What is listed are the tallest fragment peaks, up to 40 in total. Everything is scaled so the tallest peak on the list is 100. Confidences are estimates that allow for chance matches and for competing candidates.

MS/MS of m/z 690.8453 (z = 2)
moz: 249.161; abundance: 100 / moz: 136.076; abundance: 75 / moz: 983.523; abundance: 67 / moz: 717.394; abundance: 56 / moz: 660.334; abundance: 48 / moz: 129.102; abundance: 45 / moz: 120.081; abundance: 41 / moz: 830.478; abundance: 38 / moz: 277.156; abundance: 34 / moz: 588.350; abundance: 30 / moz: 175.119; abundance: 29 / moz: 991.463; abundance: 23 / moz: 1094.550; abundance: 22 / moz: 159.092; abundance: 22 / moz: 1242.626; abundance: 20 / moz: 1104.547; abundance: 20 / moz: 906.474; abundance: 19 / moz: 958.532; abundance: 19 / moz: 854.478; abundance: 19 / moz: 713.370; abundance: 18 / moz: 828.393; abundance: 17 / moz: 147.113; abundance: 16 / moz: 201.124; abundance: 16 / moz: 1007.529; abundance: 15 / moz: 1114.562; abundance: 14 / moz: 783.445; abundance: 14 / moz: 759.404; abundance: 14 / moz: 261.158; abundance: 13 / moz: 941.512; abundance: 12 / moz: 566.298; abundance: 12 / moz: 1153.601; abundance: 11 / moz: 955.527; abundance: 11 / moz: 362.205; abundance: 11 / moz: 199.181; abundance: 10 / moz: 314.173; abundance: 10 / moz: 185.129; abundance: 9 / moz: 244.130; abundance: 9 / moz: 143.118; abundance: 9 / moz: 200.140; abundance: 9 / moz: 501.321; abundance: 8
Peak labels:
mz,ion
147.113,y1 +K
261.158,y2 +N
362.205,y3 +T
566.298,y5 +GF
713.370,y6 +F
828.393,y7 +D
991.463,y8 +Y
1104.547,y9 +L
277.156,b2 +YI
129.102,y1-H2O
244.130,y2-NH3
249.161,a2
120.081,Imm-F
136.076,Imm-Y
Suggested sequence: YILYDFGFTNK
Chance of being right: 0.99
Modifications: none
Formula: C68H93N13O18
Calculated monoisotopic mass: 1379.6762 Da
Error: -0.1 ppm
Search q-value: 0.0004
Measured neutral mass: 1379.676 Da
Looks chimeric with: LAARLEEAEMQIESLNVR (3+), giving y1 175.119, b2 185.129, y4 501.321, y5 588.350, y6 717.394, b7 783.445, y7 830.478, b8 854.478, y8 958.532, b9 983.523, b10 1114.562, b11 1242.626

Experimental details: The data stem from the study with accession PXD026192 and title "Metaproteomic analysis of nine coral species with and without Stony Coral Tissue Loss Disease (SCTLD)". Coral skeleton with tissue was lysed in 5% SDS by brushing and tip sonication, then reduced (DTT), alkylated (CAA) and trypsin-digested on micro S-traps; label-free bottom-up LC-MS/MS on an Orbitrap Fusion Lumos. Recorded for this sample: organism: Pseudodiploria strigosa; material: coral nubbin (tissue with skeleton). Digestion: trypsin. The peptides were measured on Orbitrap Fusion Lumos.